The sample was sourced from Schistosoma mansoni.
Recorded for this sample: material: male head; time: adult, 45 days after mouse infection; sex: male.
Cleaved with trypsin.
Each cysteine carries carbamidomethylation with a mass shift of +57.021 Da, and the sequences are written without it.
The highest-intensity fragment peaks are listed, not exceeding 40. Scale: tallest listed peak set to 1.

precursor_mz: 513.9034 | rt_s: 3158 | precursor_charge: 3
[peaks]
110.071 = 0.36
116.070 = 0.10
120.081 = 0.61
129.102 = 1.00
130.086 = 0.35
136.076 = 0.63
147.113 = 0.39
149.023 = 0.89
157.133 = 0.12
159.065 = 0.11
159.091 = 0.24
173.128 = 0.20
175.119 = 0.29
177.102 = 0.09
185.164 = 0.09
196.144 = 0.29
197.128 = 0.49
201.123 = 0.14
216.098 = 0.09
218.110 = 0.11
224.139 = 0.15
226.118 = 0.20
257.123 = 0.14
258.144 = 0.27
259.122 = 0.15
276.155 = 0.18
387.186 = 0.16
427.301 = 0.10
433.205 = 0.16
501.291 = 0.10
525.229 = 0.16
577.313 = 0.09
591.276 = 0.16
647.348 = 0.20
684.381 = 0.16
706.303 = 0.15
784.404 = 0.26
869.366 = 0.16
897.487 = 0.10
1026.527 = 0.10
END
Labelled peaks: 147.113 -> y1; 276.155 -> y2; 591.276 -> y4; 706.303 -> y5; 869.366 -> y6; 129.102 -> y1-H2O; 130.086 -> y1-NH3; 258.144 -> y2-H2O; 387.186 -> y3-H2O; 224.139 -> b2-H2O; 525.229 -> b5-H2O; 136.076 -> imm. Y; 159.091 -> imm. W
Peptide call: QLEGDKYDWEEK, 90%
Chemical formula: C68H98N16O25
Calculated monoisotopic mass: 1538.6889 Da
Precursor error: -0.3 ppm
Explained intensity: 41%
Backbone bonds with an ion: 5 of 11
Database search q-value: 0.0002
Observed mass: 1538.688 Da
Order not fixed by the main ion series: Q1-K6, W9-E10